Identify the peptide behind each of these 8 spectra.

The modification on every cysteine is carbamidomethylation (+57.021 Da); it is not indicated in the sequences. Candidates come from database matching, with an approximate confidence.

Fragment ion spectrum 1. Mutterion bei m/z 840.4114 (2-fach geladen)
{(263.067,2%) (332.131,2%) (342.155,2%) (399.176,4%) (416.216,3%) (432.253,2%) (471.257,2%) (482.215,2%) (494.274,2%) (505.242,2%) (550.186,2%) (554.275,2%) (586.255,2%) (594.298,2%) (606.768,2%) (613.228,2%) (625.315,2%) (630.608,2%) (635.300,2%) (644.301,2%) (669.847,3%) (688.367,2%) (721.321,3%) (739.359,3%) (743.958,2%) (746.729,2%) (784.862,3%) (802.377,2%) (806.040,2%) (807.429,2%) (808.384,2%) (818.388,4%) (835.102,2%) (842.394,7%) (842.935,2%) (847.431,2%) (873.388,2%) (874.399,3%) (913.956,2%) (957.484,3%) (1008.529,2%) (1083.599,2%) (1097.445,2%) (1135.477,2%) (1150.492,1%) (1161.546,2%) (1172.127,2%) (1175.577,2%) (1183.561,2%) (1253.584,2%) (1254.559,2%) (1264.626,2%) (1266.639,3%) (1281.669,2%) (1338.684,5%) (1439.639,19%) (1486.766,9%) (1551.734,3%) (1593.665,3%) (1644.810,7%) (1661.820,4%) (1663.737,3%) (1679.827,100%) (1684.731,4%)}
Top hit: GHFGPINSVAFHPDGK
Reliability: strong, 90%
Alternative assignments: nothing close
Mass error: -7.9 ppm
Fragment matches:
{(263.067,2%)(n/a) (332.131,2%)(n/a) (342.155,2%)(b3) (399.176,4%)(b4) (416.216,3%)(y4) (432.253,2%)(n/a) (471.257,2%)(n/a) (482.215,2%)(n/a) (494.274,2%)(n/a) (505.242,2%)(n/a) (550.186,2%)(n/a) (554.275,2%)(n/a) (586.255,2%)(n/a) (594.298,2%)(n/a) (606.768,2%)(n/a) (613.228,2%)(n/a) (625.315,2%)(n/a) (630.608,2%)(n/a) (635.300,2%)(n/a) (644.301,2%)(n/a) (669.847,3%)(y13(2+)) (688.367,2%)(n/a) (721.321,3%)(n/a) (739.359,3%)(n/a) (743.958,2%)(n/a) (746.729,2%)(n/a) (784.862,3%)(n/a) (802.377,2%)(n/a) (806.040,2%)(n/a) (807.429,2%)(n/a) (808.384,2%)(n/a) (818.388,4%)(n/a) (835.102,2%)(n/a) (842.394,7%)(n/a) (842.935,2%)(n/a) (847.431,2%)(n/a) (873.388,2%)(n/a) (874.399,3%)(n/a) (913.956,2%)(n/a) (957.484,3%)(y9) (1008.529,2%)(n/a) (1083.599,2%)(n/a) (1097.445,2%)(n/a) (1135.477,2%)(n/a) (1150.492,1%)(n/a) (1161.546,2%)(n/a) (1172.127,2%)(n/a) (1175.577,2%)(n/a) (1183.561,2%)(n/a) (1253.584,2%)(n/a) (1254.559,2%)(n/a) (1264.626,2%)(b12) (1266.639,3%)(n/a) (1281.669,2%)(y12) (1338.684,5%)(y13) (1439.639,19%)(n/a) (1486.766,9%)(n/a) (1551.734,3%)(n/a) (1593.665,3%)(n/a) (1644.810,7%)(n/a) (1661.820,4%)(n/a) (1663.737,3%)(n/a) (1679.827,100%)(parent) (1684.731,4%)(n/a)}

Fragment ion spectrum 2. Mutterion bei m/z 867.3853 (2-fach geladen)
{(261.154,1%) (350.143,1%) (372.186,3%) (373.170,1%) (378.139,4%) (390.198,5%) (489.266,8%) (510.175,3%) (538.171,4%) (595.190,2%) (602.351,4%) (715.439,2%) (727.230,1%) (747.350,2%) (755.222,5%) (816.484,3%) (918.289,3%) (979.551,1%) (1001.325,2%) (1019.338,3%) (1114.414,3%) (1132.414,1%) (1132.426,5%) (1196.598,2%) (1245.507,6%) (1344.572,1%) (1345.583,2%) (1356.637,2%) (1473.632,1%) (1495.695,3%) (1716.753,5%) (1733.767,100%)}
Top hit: (-17.03)-QEHCGCYTLLVENK
Reliability: very strong, 99%
Alternative assignments: nothing close
Mass error: +0.7 ppm
Fragment matches:
{(261.154,1%)(y2) (350.143,1%)(a3) (372.186,3%)(y3-H2O) (373.170,1%)(y3-NH3) (378.139,4%)(b3) (390.198,5%)(y3) (489.266,8%)(y4) (510.175,3%)(b8(2+)) (538.171,4%)(b4) (595.190,2%)(b5) (602.351,4%)(y5) (715.439,2%)(y6) (727.230,1%)(a6) (747.350,2%)(y12(2+)) (755.222,5%)(b6) (816.484,3%)(y7) (918.289,3%)(b7) (979.551,1%)(y8) (1001.325,2%)(b8-H2O) (1019.338,3%)(b8) (1114.414,3%)(b9-H2O) (1132.414,1%)(b9) (1132.426,5%)(n/a) (1196.598,2%)(y10) (1245.507,6%)(b10) (1344.572,1%)(b11) (1345.583,2%)(b11+i) (1356.637,2%)(y11) (1473.632,1%)(b12) (1495.695,3%)(n/a) (1716.753,5%)(n/a) (1733.767,100%)(parent)}

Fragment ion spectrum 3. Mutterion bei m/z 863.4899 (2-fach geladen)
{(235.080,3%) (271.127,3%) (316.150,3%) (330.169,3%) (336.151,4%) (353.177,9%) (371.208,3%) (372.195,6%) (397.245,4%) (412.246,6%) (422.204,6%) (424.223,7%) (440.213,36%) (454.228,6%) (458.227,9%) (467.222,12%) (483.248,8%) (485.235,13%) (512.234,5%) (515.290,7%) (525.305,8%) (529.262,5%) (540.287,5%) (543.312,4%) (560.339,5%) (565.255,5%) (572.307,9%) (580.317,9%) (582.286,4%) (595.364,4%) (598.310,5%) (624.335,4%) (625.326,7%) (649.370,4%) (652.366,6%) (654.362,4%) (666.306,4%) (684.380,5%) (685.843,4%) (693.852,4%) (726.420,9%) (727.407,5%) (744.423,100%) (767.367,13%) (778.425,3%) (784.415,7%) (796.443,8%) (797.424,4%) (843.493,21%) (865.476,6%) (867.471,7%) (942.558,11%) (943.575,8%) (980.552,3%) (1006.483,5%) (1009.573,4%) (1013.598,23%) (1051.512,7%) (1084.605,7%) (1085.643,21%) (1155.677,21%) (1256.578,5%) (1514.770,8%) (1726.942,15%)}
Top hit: ELQSLAAAVVPSAQTLK
Reliability: strong, 90%
Alternative assignments: nothing close
Mass error: -1.2 ppm
Fragment matches:
{(235.080,3%)(n/a) (271.127,3%)(n/a) (316.150,3%)(n/a) (330.169,3%)(n/a) (336.151,4%)(n/a) (353.177,9%)(b3-H2O) (371.208,3%)(n/a) (372.195,6%)(n/a) (397.245,4%)(n/a) (412.246,6%)(n/a) (422.204,6%)(n/a) (424.223,7%)(n/a) (440.213,36%)(b4-H2O) (454.228,6%)(n/a) (458.227,9%)(b4) (467.222,12%)(n/a) (483.248,8%)(n/a) (485.235,13%)(int PSAQT) (512.234,5%)(n/a) (515.290,7%)(n/a) (525.305,8%)(n/a) (529.262,5%)(n/a) (540.287,5%)(n/a) (543.312,4%)(y5-NH3) (560.339,5%)(y5) (565.255,5%)(n/a) (572.307,9%)(n/a) (580.317,9%)(n/a) (582.286,4%)(n/a) (595.364,4%)(n/a) (598.310,5%)(n/a) (624.335,4%)(b6-H2O) (625.326,7%)(b6-NH3) (649.370,4%)(n/a) (652.366,6%)(n/a) (654.362,4%)(n/a) (666.306,4%)(n/a) (684.380,5%)(n/a) (685.843,4%)(n/a) (693.852,4%)(n/a) (726.420,9%)(y7-H2O) (727.407,5%)(y7-NH3) (744.423,100%)(y7) (767.367,13%)(n/a) (778.425,3%)(n/a) (784.415,7%)(b8) (796.443,8%)(n/a) (797.424,4%)(n/a) (843.493,21%)(y8) (865.476,6%)(b9-H2O) (867.471,7%)(n/a) (942.558,11%)(y9) (943.575,8%)(n/a) (980.552,3%)(n/a) (1006.483,5%)(n/a) (1009.573,4%)(n/a) (1013.598,23%)(y10) (1051.512,7%)(n/a) (1084.605,7%)(n/a) (1085.643,21%)(n/a) (1155.677,21%)(y12) (1256.578,5%)(n/a) (1514.770,8%)(n/a) (1726.942,15%)(n/a)}

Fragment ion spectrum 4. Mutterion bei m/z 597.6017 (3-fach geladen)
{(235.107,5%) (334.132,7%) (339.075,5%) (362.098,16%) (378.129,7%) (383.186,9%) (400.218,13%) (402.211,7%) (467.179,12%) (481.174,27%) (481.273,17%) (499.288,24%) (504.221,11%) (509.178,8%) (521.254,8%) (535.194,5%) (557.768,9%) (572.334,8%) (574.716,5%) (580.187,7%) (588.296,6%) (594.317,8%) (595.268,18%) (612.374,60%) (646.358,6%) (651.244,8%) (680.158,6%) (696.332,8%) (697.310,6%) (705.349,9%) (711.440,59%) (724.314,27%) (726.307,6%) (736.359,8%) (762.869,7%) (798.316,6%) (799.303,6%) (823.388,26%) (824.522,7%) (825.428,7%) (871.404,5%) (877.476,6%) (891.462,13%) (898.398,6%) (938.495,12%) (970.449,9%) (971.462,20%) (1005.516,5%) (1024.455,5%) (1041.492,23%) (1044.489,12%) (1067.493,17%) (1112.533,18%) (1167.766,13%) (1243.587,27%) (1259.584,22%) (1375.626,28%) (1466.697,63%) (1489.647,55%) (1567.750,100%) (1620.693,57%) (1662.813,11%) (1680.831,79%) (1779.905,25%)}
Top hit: AVMDDFAAFVEKCCK
Reliability: very strong, 99%
Alternative assignments: nothing close
Mass error: -0.3 ppm
Fragment matches:
{(235.107,5%)(n/a) (334.132,7%)(n/a) (339.075,5%)(n/a) (362.098,16%)(n/a) (378.129,7%)(int DDF) (383.186,9%)(n/a) (400.218,13%)(n/a) (402.211,7%)(n/a) (467.179,12%)(y3) (481.174,27%)(n/a) (481.273,17%)(n/a) (499.288,24%)(n/a) (504.221,11%)(n/a) (509.178,8%)(n/a) (521.254,8%)(y8(2+)) (535.194,5%)(n/a) (557.768,9%)(n/a) (572.334,8%)(n/a) (574.716,5%)(n/a) (580.187,7%)(n/a) (588.296,6%)(n/a) (594.317,8%)(n/a) (595.268,18%)(y4) (612.374,60%)(n/a) (646.358,6%)(n/a) (651.244,8%)(n/a) (680.158,6%)(n/a) (696.332,8%)(n/a) (697.310,6%)(n/a) (705.349,9%)(n/a) (711.440,59%)(n/a) (724.314,27%)(y5) (726.307,6%)(n/a) (736.359,8%)(n/a) (762.869,7%)(n/a) (798.316,6%)(n/a) (799.303,6%)(n/a) (823.388,26%)(y6) (824.522,7%)(n/a) (825.428,7%)(n/a) (871.404,5%)(n/a) (877.476,6%)(n/a) (891.462,13%)(n/a) (898.398,6%)(n/a) (938.495,12%)(n/a) (970.449,9%)(y7) (971.462,20%)(n/a) (1005.516,5%)(n/a) (1024.455,5%)(y8-NH3) (1041.492,23%)(y8) (1044.489,12%)(n/a) (1067.493,17%)(b10) (1112.533,18%)(y9) (1167.766,13%)(n/a) (1243.587,27%)(n/a) (1259.584,22%)(y10) (1375.626,28%)(n/a) (1466.697,63%)(n/a) (1489.647,55%)(y12) (1567.750,100%)(n/a) (1620.693,57%)(y13) (1662.813,11%)(n/a) (1680.831,79%)(n/a) (1779.905,25%)(n/a)}

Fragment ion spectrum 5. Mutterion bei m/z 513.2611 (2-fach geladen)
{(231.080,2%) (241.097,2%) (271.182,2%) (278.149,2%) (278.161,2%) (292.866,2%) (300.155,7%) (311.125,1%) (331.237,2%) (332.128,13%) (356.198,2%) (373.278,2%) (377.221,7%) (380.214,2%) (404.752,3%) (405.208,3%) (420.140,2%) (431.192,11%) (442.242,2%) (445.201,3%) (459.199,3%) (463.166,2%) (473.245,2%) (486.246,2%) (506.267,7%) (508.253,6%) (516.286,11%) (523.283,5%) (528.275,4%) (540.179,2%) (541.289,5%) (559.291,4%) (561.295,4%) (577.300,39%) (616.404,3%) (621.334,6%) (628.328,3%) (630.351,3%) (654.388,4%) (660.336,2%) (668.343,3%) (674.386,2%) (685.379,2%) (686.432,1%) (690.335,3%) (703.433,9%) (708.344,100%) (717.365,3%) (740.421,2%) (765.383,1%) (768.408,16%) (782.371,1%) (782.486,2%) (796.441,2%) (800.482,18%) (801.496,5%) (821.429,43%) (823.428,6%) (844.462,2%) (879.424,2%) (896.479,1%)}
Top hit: GFIMAEVMK
Reliability: very strong, 99%
Alternative assignments: nothing close
Mass error: -0.9 ppm
Fragment matches:
{(231.080,2%)(n/a) (241.097,2%)(n/a) (271.182,2%)(n/a) (278.149,2%)(y2) (278.161,2%)(n/a) (292.866,2%)(n/a) (300.155,7%)(int AEV) (311.125,1%)(n/a) (331.237,2%)(n/a) (332.128,13%)(int MAE) (356.198,2%)(n/a) (373.278,2%)(n/a) (377.221,7%)(y3) (380.214,2%)(n/a) (404.752,3%)(n/a) (405.208,3%)(n/a) (420.140,2%)(n/a) (431.192,11%)(n/a) (442.242,2%)(n/a) (445.201,3%)(n/a) (459.199,3%)(n/a) (463.166,2%)(n/a) (473.245,2%)(n/a) (486.246,2%)(n/a) (506.267,7%)(y4) (508.253,6%)(n/a) (516.286,11%)(n/a) (523.283,5%)(n/a) (528.275,4%)(n/a) (540.179,2%)(n/a) (541.289,5%)(n/a) (559.291,4%)(y5-H2O) (561.295,4%)(n/a) (577.300,39%)(y5) (616.404,3%)(n/a) (621.334,6%)(n/a) (628.328,3%)(n/a) (630.351,3%)(n/a) (654.388,4%)(n/a) (660.336,2%)(n/a) (668.343,3%)(n/a) (674.386,2%)(n/a) (685.379,2%)(n/a) (686.432,1%)(n/a) (690.335,3%)(y6-H2O) (703.433,9%)(n/a) (708.344,100%)(y6) (717.365,3%)(n/a) (740.421,2%)(n/a) (765.383,1%)(n/a) (768.408,16%)(n/a) (782.371,1%)(n/a) (782.486,2%)(n/a) (796.441,2%)(n/a) (800.482,18%)(n/a) (801.496,5%)(n/a) (821.429,43%)(y7) (823.428,6%)(n/a) (844.462,2%)(n/a) (879.424,2%)(b8) (896.479,1%)(n/a)}

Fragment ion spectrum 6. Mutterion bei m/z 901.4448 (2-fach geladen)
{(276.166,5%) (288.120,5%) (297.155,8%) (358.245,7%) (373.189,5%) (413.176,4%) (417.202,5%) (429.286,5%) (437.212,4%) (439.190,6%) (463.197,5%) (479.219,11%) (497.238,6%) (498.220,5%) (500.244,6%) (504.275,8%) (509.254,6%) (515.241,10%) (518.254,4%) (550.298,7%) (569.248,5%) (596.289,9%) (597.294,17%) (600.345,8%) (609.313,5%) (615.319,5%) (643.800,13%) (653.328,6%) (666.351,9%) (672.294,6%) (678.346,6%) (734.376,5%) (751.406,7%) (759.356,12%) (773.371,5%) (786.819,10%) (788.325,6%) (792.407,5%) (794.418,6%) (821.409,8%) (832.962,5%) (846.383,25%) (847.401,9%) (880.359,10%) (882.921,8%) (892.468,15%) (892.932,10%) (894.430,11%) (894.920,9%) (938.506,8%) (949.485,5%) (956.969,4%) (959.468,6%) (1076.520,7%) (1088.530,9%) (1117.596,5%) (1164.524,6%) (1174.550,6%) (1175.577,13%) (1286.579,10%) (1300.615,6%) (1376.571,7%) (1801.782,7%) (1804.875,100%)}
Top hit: EALNSLSQLSYSTSSSK
Reliability: strong, 90%
Alternative assignments: nothing close
Mass error: +0.5 ppm
Fragment matches:
{(276.166,5%)(n/a) (288.120,5%)(n/a) (297.155,8%)(n/a) (358.245,7%)(n/a) (373.189,5%)(n/a) (413.176,4%)(n/a) (417.202,5%)(n/a) (429.286,5%)(n/a) (437.212,4%)(n/a) (439.190,6%)(n/a) (463.197,5%)(n/a) (479.219,11%)(n/a) (497.238,6%)(b5-H2O) (498.220,5%)(b5-NH3) (500.244,6%)(n/a) (504.275,8%)(n/a) (509.254,6%)(y5) (515.241,10%)(b5) (518.254,4%)(n/a) (550.298,7%)(n/a) (569.248,5%)(n/a) (596.289,9%)(y6) (597.294,17%)(n/a) (600.345,8%)(n/a) (609.313,5%)(n/a) (615.319,5%)(n/a) (643.800,13%)(n/a) (653.328,6%)(n/a) (666.351,9%)(n/a) (672.294,6%)(n/a) (678.346,6%)(n/a) (734.376,5%)(n/a) (751.406,7%)(n/a) (759.356,12%)(y7) (773.371,5%)(n/a) (786.819,10%)(n/a) (788.325,6%)(n/a) (792.407,5%)(y15-H2O(2+)) (794.418,6%)(n/a) (821.409,8%)(n/a) (832.962,5%)(n/a) (846.383,25%)(y8) (847.401,9%)(n/a) (880.359,10%)(n/a) (882.921,8%)(n/a) (892.468,15%)(n/a) (892.932,10%)(parent-NH3(2+)) (894.430,11%)(n/a) (894.920,9%)(n/a) (938.506,8%)(b9-H2O) (949.485,5%)(n/a) (956.969,4%)(n/a) (959.468,6%)(y9) (1076.520,7%)(n/a) (1088.530,9%)(n/a) (1117.596,5%)(n/a) (1164.524,6%)(n/a) (1174.550,6%)(y11) (1175.577,13%)(n/a) (1286.579,10%)(n/a) (1300.615,6%)(n/a) (1376.571,7%)(n/a) (1801.782,7%)(n/a) (1804.875,100%)(n/a)}

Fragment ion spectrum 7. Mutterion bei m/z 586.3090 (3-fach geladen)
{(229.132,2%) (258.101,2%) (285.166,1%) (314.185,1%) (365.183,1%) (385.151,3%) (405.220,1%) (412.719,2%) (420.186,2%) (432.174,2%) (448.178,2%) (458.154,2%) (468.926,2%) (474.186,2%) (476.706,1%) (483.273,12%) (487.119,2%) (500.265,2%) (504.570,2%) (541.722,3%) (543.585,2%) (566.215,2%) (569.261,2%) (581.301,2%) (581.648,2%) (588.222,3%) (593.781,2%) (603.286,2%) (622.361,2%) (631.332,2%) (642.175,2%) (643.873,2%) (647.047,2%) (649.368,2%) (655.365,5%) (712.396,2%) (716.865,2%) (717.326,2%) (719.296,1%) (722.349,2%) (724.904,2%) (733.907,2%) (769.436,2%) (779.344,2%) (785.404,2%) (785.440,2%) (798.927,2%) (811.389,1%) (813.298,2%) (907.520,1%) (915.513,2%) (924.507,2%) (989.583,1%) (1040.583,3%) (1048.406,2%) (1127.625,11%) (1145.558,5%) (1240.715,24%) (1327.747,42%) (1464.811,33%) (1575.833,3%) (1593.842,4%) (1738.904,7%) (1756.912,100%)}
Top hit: YEHSISVRPQQLSGR
Reliability: very strong, 99%
Alternative assignments: nothing close
Mass error: +2.0 ppm
Fragment matches:
{(229.132,2%)(n/a) (258.101,2%)(n/a) (285.166,1%)(n/a) (314.185,1%)(n/a) (365.183,1%)(n/a) (385.151,3%)(n/a) (405.220,1%)(n/a) (412.719,2%)(n/a) (420.186,2%)(n/a) (432.174,2%)(n/a) (448.178,2%)(n/a) (458.154,2%)(n/a) (468.926,2%)(n/a) (474.186,2%)(n/a) (476.706,1%)(n/a) (483.273,12%)(n/a) (487.119,2%)(n/a) (500.265,2%)(n/a) (504.570,2%)(n/a) (541.722,3%)(n/a) (543.585,2%)(n/a) (566.215,2%)(n/a) (569.261,2%)(n/a) (581.301,2%)(n/a) (581.648,2%)(n/a) (588.222,3%)(n/a) (593.781,2%)(n/a) (603.286,2%)(n/a) (622.361,2%)(n/a) (631.332,2%)(n/a) (642.175,2%)(n/a) (643.873,2%)(n/a) (647.047,2%)(n/a) (649.368,2%)(n/a) (655.365,5%)(y12-H2O(2+)) (712.396,2%)(n/a) (716.865,2%)(n/a) (717.326,2%)(b6) (719.296,1%)(n/a) (722.349,2%)(n/a) (724.904,2%)(n/a) (733.907,2%)(n/a) (769.436,2%)(n/a) (779.344,2%)(n/a) (785.404,2%)(n/a) (785.440,2%)(y7) (798.927,2%)(n/a) (811.389,1%)(n/a) (813.298,2%)(n/a) (907.520,1%)(n/a) (915.513,2%)(n/a) (924.507,2%)(y8-NH3) (989.583,1%)(n/a) (1040.583,3%)(y9) (1048.406,2%)(n/a) (1127.625,11%)(y10) (1145.558,5%)(n/a) (1240.715,24%)(y11) (1327.747,42%)(y12) (1464.811,33%)(y13) (1575.833,3%)(y14-H2O) (1593.842,4%)(y14) (1738.904,7%)(n/a) (1756.912,100%)(parent)}

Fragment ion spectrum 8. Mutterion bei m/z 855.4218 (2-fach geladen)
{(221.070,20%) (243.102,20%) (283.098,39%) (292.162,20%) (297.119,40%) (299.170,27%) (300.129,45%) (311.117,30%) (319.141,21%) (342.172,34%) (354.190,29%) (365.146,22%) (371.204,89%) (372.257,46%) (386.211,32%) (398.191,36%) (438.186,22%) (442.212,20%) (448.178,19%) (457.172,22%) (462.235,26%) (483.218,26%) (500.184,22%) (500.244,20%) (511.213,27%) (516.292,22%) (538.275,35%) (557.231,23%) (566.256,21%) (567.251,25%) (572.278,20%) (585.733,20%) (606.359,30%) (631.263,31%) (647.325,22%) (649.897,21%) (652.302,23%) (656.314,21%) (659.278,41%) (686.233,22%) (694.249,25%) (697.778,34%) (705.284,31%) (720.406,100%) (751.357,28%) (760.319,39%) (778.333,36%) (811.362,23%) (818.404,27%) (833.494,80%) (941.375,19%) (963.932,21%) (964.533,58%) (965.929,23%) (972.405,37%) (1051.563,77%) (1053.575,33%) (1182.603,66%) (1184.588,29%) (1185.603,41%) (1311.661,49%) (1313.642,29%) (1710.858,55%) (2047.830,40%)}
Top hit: GQNVEMSMLNAYKPK
Reliability: very strong, 99%
Alternative assignments: nothing close
Mass error: +0.8 ppm
Fragment matches:
{(221.070,20%)(n/a) (243.102,20%)(n/a) (283.098,39%)(n/a) (292.162,20%)(n/a) (297.119,40%)(n/a) (299.170,27%)(int LNA) (300.129,45%)(b3) (311.117,30%)(n/a) (319.141,21%)(n/a) (342.172,34%)(n/a) (354.190,29%)(n/a) (365.146,22%)(n/a) (371.204,89%)(n/a) (372.257,46%)(y3) (386.211,32%)(n/a) (398.191,36%)(n/a) (438.186,22%)(n/a) (442.212,20%)(n/a) (448.178,19%)(n/a) (457.172,22%)(n/a) (462.235,26%)(int LNAY) (483.218,26%)(n/a) (500.184,22%)(n/a) (500.244,20%)(n/a) (511.213,27%)(b5-NH3) (516.292,22%)(n/a) (538.275,35%)(n/a) (557.231,23%)(n/a) (566.256,21%)(n/a) (567.251,25%)(n/a) (572.278,20%)(n/a) (585.733,20%)(n/a) (606.359,30%)(y5) (631.263,31%)(n/a) (647.325,22%)(y11-H2O(2+)) (649.897,21%)(n/a) (652.302,23%)(n/a) (656.314,21%)(y11(2+)) (659.278,41%)(b6) (686.233,22%)(n/a) (694.249,25%)(n/a) (697.778,34%)(n/a) (705.284,31%)(n/a) (720.406,100%)(y6) (751.357,28%)(n/a) (760.319,39%)(n/a) (778.333,36%)(n/a) (811.362,23%)(n/a) (818.404,27%)(y14-NH3(2+)) (833.494,80%)(y7) (941.375,19%)(n/a) (963.932,21%)(n/a) (964.533,58%)(y8) (965.929,23%)(n/a) (972.405,37%)(n/a) (1051.563,77%)(y9) (1053.575,33%)(n/a) (1182.603,66%)(y10) (1184.588,29%)(n/a) (1185.603,41%)(n/a) (1311.661,49%)(y11) (1313.642,29%)(n/a) (1710.858,55%)(n/a) (2047.830,40%)(n/a)}

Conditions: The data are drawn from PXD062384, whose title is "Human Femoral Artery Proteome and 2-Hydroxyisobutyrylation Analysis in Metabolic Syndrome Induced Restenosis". organism=Homo sapiens. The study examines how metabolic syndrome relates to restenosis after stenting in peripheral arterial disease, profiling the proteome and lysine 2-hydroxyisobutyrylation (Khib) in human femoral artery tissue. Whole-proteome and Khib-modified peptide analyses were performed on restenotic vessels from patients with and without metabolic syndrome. Enzyme: trypsin. What were the spectra measured on? timsTOF Pro. Peaks come from MaxQuant's processed lists, in which most multiply charged fragments are given as 1+.